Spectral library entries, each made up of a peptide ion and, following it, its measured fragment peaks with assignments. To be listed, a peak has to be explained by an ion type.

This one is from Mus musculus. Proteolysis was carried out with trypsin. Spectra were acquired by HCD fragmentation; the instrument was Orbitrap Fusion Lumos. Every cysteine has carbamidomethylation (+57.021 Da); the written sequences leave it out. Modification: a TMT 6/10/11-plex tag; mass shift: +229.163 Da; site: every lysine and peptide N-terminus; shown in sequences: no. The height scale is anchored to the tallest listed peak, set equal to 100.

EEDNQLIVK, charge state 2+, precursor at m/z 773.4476
230.1703 <100> = tag ion
331.2181 <12> = a1
359.2130 <18> = b1
376.2760 <88> = y1
475.3445 <48> = y2
488.2562 <12> = b2
588.4285 <22> = y3
603.2829 <50> = b3
701.5126 <14> = y4
717.3260 <20> = b4
817.3888 <12> = a5
845.3843 <47> = b5
943.6113 <9> = y6
958.4669 <47> = b6
959.4705 <57> = b6 13C
1071.5513 <25> = b7
Conf.: high

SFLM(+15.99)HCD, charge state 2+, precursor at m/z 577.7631
133.0428 <14> = C(cam) immonium
134.0446 <2> = y1
230.1699 <11> = tag ion
276.0648 <8> = y2-18
289.2072 <3> = a1
294.0753 <27> = y2
317.2021 <14> = b1
431.1342 <14> = y3
431.2278 <2> = b5^2
436.2756 <23> = a2
446.2602 <3> = b2-18
464.2706 <52> = b2
514.1716 <3> = y4-64
545.7633 <11> = precursor-64^2
549.3600 <19> = a3
660.3917 <100> = b4-64
724.3900 <35> = b4
797.4503 <10> = b5-64
833.4531 <2> = a5
861.4490 <2> = b5
Conf.: high

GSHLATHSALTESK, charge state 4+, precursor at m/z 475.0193
211.1192 <5> = int. TH-28
225.0983 <5> = int. SH
230.1703 <26> = tag ion
232.1576 <5> = y2^2
239.1140 <6> = int. TH
256.1453 <16> = b3^2
311.8420 <16> = b7^3
312.6873 <11> = b4^2
340.8529 <23> = b8^3
348.2061 <11> = b5^2
364.5322 <5> = b9^3
374.2242 <13> = b2
376.2762 <60> = y1
389.7246 <15> = b6-18^2
397.1837 <5> = int. ATHS
398.7300 <9> = b6^2
458.2546 <10> = b7-18^2
463.3085 <100> = y2
467.2595 <21> = b7^2
483.2882 <12> = a3
501.7705 <56> = b8-18^2
510.7758 <31> = b8^2
511.2824 <58> = b3
537.2890 <28> = b9-18^2
546.2944 <16> = b9^2
574.3405 <18> = y3-18
592.3512 <47> = y3
596.3722 <7> = a4
624.3671 <22> = b4
644.3551 <6> = b11-18^2
675.3884 <7> = y4-18
693.3991 <44> = y4
695.4045 <35> = b5
778.4414 <24> = b6-18
796.4520 <33> = b6
806.4830 <8> = y5
Conf.: high

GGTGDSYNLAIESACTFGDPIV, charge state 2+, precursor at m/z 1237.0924
120.0804 <9> = F immonium
133.0428 <5> = C(cam) immonium
136.0754 <6> = Y immonium
183.1488 <75> = int. PI-28
211.1438 <40> = int. PI
230.1699 <14> = tag ion
231.1700 <11> = y2
244.0747 <6> = int. CT-18
262.0852 <7> = int. CT
270.1081 <13> = int. GDP
320.1237 <8> = int. FGD
326.1705 <6> = int. DPI
328.2228 <32> = y3
383.1917 <7> = int. GDPI
445.2607 <5> = b3
502.2829 <6> = b4
617.3091 <65> = b5
686.3280 <6> = b6-18
704.3405 <27> = b6
839.4083 <18> = a7
867.4042 <24> = b7
953.4492 <9> = a8
963.4355 <6> = b8-18
981.4468 <100> = b8
1066.5360 <22> = a9
1094.5316 <62> = b9
1137.5748 <8> = a10
1148.5433 <7> = b10-17
1165.5680 <83> = b10
1250.6564 <5> = a11
1251.6559 <7> = a11 13C
1278.6509 <25> = b11
1407.6945 <16> = b12
1408.6974 <27> = b12 13C
1494.7274 <8> = b13
1495.7328 <12> = b13 13C
1547.7578 <5> = b14-18
Conf.: high